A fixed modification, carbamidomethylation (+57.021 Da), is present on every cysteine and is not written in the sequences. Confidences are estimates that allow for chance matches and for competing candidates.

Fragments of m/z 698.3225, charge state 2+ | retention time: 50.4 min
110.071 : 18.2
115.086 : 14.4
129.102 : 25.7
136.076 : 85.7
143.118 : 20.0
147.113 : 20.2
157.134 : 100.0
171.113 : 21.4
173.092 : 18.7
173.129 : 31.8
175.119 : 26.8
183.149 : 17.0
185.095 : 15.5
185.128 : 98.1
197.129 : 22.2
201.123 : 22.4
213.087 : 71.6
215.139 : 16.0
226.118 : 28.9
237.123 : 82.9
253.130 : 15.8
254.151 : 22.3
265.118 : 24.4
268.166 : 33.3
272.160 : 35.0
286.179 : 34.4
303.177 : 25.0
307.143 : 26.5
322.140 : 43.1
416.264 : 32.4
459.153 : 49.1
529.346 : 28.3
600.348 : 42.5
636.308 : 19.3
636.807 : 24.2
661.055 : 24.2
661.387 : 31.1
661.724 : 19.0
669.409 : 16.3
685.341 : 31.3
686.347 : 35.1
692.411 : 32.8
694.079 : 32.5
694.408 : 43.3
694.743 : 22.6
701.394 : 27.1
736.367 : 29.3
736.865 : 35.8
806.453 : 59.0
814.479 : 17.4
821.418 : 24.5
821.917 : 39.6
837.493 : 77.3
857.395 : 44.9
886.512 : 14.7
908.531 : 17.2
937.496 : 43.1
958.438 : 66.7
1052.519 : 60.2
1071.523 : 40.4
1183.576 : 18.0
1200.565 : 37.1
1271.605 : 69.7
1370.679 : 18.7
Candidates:
  (+26.02)-EGMDMNYIIQR	very likely
Modifications: an acetaldehyde adduct on the N-terminus
Calculated monoisotopic mass: 1394.6323 Da
Precursor error: -1.3 ppm
Intensity explained: 23%
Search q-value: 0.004
Organism: Homo sapiens
Precursor neutral mass: 1394.630 Da
Peak labels:
175.119,y(1)
303.177,y(2)
416.264,y(3)
529.346,y(4)
692.411,y(5)
806.453,y(6)
937.496,y(7)
1052.519,y(8)
213.087,b(2)
459.153,b(4)
136.076,Y immonium

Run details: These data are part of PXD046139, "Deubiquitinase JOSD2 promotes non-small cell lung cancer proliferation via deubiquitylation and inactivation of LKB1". The sample comes from Homo sapiens. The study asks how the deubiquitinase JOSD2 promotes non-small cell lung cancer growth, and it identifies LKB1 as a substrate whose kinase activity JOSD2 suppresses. 293FT/293T cells expressing JOSD2-HA or JOSD2-SBP (or vector); NP40/RIPA lysis; HA-bead or streptavidin pull-down; on-bead trypsin digestion; LC-MS/MS on a Q Exactive Plus. Sample details: material: cell lysate affinity pull-down. The proteins underwent trypsin digestion. Acquisition: HCD on Q Exactive Plus.